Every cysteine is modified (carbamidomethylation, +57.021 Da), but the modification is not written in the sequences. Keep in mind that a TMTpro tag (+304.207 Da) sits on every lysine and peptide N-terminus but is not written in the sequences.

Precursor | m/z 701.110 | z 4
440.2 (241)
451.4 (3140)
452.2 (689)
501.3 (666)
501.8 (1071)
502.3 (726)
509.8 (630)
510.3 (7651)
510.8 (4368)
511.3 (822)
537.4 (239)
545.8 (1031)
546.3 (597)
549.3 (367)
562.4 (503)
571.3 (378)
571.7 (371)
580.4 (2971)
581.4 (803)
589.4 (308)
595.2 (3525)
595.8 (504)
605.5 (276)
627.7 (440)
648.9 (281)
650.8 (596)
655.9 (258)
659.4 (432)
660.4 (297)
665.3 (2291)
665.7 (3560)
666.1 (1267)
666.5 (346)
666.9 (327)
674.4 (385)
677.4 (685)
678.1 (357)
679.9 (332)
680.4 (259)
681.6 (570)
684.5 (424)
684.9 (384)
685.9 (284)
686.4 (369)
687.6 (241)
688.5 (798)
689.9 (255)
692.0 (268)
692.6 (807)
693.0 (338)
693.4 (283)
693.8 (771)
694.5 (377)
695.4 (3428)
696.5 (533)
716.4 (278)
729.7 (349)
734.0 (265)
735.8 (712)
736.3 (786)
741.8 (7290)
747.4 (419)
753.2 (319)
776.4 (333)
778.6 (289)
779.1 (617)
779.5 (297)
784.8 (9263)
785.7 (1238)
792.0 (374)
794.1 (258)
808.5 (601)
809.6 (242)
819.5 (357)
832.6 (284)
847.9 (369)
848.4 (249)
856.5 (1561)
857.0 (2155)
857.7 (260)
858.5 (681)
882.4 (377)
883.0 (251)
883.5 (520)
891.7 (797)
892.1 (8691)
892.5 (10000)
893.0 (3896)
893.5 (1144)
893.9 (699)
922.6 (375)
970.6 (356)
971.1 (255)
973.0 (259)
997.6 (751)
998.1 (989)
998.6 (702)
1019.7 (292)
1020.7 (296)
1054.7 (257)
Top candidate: VTHETSAHEGQTEAPNIDEK
Match confidence: 99%
Modified residues: only the fixed ones
Elemental formula: C106[13C]14H191N29[15N]4O43
Calculated monoisotopic mass: 2800.4125 Da
Share of listed intensity explained: 48%
Bond coverage: 7 of 19
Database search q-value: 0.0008
Source protein: Ubiquitin carboxyl-terminal hydrolase (UCHL3, F7ETM9)
Location: 148-167
Species: Macaca mulatta
Observed mass: 2800.411 Da
Order taken from the database: V1-E13
Ions assigned:
mz,ion
451.4,y1
452.2,y1 iso1
510.3,y6^2+
545.8,y7^2+
580.4,y2
581.4,y2 iso1
595.2,b14^3+
665.7,b16^3+
695.4,y3
696.5,y3 iso1
741.8,b11^2+ or b18^3+
784.8,b19^3+
808.5,y4
809.6,y4 iso1
856.5,b13^2+
892.1,b14^2+
922.6,y5
1019.7,y6

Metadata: Material from Macaca mulatta was analysed. The sample: run type: fraction series; material: seminal fluid; mixed conditions: pre-THC, moderate THC, heavy THC and post-discontinuation samples plus pooled reference. For digestion, trypsin was used. What were the spectra measured on? Orbitrap Fusion. The fragment scans are low resolution (about ±0.5 m/z).